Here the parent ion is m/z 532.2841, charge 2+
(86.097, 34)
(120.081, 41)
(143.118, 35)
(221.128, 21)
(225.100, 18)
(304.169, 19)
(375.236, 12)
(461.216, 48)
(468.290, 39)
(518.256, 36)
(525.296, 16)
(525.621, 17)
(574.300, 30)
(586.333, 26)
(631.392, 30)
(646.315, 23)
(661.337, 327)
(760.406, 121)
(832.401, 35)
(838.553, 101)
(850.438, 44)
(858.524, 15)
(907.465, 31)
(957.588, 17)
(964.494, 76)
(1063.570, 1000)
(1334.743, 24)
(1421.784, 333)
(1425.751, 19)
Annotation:
y(4) 461.216
y(5) 574.300
y(6) 661.337
y(7) 760.406
y(8) 907.465
y(9) 964.494
b(3) 304.169
parent 1063.570
immonium L/I 86.097
immonium F 120.081
Top hit: VGFVSLGC(cam)PK (prob. 99%)
Elemental formula: C48H78N12O13S; Theoretical neutral mass: 1062.5532 Da; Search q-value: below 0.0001; Protein: Ribosomal protein uS12 methylthiotransferase RimO (rimO, Q3KH22); Position in protein: 12-21; Residues whose order the peaks leave open: G7-K10

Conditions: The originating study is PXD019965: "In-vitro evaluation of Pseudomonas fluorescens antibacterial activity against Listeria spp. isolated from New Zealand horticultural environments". Organism of origin: Pseudomonas fluorescens. Recorded for this sample: material: cells; medium: BHI broth; time: 24 h growth; extract: whole-cell lysate, tryptic digest. The proteins were cleaved with trypsin. What were the spectra measured on? TripleTOF 6600.